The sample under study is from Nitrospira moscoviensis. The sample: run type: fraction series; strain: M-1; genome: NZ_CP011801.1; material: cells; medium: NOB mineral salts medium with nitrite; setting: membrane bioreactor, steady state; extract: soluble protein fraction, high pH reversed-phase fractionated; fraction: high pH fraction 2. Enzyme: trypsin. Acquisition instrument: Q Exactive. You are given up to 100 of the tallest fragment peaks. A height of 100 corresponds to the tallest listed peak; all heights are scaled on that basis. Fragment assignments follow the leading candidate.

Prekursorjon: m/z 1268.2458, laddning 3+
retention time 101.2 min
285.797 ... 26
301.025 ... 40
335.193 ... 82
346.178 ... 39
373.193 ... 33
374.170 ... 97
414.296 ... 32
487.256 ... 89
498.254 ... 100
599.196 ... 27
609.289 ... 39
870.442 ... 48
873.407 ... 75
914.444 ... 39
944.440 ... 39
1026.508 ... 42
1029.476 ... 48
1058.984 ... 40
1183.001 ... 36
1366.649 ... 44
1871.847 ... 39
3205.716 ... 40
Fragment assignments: 335.193 y3+, 498.254 y4+, 870.442 y7+, 1871.847 y17+, 374.170 b3+, 487.256 b4+, 1029.476 b9+, 873.407 b15++, 1058.984 b18++, 609.289 y5-NH3+, 346.178 a3+
Plausible peptides:
#1 [Gln->pyro-Glu]-QYVIFGNHSLFGHFDWANTGYSHDGVMLQYSTK: fairly high, 90%
Modified residues: cyclisation to pyroglutamate on the N-terminus | Chemical formula: C176H240N44O50S | Calculated mass: 3801.7311 Da | Mass error: -4.1 ppm | Bonds covered: 9 of 32 | Source protein: Alginate export domain-containing protein (NITMOv2_4425, A0A0K2GIM6) | Residues: 220-252 | Neutral mass: 3801.716 Da